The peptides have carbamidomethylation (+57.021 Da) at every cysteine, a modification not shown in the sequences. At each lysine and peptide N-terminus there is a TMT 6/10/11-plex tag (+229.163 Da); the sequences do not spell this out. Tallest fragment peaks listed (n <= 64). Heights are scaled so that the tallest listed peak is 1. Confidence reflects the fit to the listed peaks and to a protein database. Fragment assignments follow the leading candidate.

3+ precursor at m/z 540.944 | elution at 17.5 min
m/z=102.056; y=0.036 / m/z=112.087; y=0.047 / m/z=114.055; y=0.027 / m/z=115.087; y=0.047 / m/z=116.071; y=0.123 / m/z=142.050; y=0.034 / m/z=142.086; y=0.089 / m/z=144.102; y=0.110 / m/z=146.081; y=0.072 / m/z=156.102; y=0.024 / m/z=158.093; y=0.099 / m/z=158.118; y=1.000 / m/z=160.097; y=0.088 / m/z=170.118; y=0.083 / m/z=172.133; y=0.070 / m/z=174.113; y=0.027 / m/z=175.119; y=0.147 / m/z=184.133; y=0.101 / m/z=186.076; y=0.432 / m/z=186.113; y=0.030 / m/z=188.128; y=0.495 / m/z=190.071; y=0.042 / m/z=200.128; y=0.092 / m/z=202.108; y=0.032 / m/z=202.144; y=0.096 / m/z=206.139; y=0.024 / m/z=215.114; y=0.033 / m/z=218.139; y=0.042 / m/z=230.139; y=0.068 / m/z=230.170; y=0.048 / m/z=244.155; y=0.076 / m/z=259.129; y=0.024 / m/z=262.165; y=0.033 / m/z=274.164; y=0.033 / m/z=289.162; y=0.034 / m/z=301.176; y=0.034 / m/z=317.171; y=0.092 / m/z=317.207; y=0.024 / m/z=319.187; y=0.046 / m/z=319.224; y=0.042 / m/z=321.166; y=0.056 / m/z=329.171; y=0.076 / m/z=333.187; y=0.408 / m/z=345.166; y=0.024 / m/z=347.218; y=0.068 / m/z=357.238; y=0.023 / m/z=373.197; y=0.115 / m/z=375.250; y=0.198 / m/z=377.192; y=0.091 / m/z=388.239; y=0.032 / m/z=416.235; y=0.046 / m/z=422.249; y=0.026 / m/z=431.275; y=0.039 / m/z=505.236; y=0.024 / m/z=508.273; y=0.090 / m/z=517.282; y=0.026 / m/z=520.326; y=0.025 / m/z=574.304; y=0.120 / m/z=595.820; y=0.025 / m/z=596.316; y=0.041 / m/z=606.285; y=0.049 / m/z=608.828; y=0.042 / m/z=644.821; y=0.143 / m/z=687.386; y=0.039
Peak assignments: 102.06 immonium E, 112.09 immonium R-NH3, 158.09 y1-NH3, 175.12 y1, 215.11 y2-NH3, 230.17 cleaved tag, 333.19 y3, 388.24 a2, 416.24 b2, 422.25 b6++, 505.24 y5, 508.27 b8++, 517.28 b3, 574.30 b4, 606.29 y6, 644.82 b11++, 687.39 b5
Best candidate: GETGLRGDTGN[+0.9840]TGR
Assignment confidence: almost certain, 99%
Mods: deamidation on N11
Formula: C61[13C]4H110N21[15N]O26
Monoisotopic mass: 1619.8066 Da
Share of listed intensity explained: 24%
Backbone bonds with an ion: 9 of 13
From protein: Collagen alpha-2(I) chain (Col1a2, Q01149)
Organism: Mus musculus
Measured neutral mass: 1619.810 Da
Order taken from the database: G1-E2, G7-D8, G10-N11, T12-G13

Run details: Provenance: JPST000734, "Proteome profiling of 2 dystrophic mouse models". In terms of species, the sample is from Mus musculus. Proteins were proteolysed with trypsin. Data were collected with HCD fragmentation on Q Exactive.